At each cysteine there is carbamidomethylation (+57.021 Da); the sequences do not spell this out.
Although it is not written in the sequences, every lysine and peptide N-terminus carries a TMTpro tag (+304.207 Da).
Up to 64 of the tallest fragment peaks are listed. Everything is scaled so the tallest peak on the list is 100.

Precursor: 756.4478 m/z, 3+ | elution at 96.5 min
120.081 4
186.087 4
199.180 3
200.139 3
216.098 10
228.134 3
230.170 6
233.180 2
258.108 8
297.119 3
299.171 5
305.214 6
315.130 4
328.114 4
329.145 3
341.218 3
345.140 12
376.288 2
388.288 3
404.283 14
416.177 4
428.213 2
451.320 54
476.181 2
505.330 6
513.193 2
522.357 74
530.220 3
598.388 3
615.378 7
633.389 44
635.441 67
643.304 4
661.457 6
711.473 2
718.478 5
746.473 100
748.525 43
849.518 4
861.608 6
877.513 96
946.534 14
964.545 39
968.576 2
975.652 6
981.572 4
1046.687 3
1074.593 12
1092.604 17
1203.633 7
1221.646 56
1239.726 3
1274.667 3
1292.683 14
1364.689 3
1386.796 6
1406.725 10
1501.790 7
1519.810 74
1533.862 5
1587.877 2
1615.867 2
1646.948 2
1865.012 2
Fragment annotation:
- int(AN), 186.09
- int(NL-CO), 200.14
- int(SQ), 216.10
- int(NL), 228.13
- int(QE), 258.11
- int(EAN-H2O), 297.12
- int(ANL), 299.17
- tag ion, 305.21
- int(EAN), 315.13
- int(QEA), 329.15
- int(NLL), 341.22
- int(SQE), 345.14
- a1, 376.29
- b1, 404.28
- int(SQEA), 416.18
- int(EANL), 428.21
- y1, 451.32
- int(MSQE), 476.18
- b2, 505.33
- y2, 522.36
- b3-H2O, 615.38
- b3, 633.39
- y3, 635.44
- a4, 718.48
- b4, 746.47
- y4, 748.53
- a5, 849.52
- y5, 861.61
- b5, 877.51
- b6-H2O, 946.53
- b6, 964.55
- y6, 975.65
- y7, 1046.69
- b7-H2O, 1074.59
- b7, 1092.60
- b8-H2O, 1203.63
- b8, 1221.65
- b9-H2O, 1274.67
- b9, 1292.68
- b10, 1406.73
- b11-H2O, 1501.79
- b11, 1519.81
- b12-NH3, 1615.87
Matches: {"VTQLMSQEANLLLAK": "99%"}
Modifications: only the fixed ones
Theoretical neutral mass: 2266.3216 Da
Precursor error: -0.0 ppm
Share of listed intensity explained: 92%
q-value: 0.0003
Taxon: Rattus norvegicus
Precursor neutral mass: 2266.322 Da

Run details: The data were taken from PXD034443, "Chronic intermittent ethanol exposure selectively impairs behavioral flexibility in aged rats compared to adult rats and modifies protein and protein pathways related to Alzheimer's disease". Source species: Rattus norvegicus. Sample details: material: hippocampus; time: young adult (8 weeks old at start); tmt mix: ethanol gavage and water gavage rats; fraction: 15. Digested with trypsin. The peptides were measured on Q Exactive HF.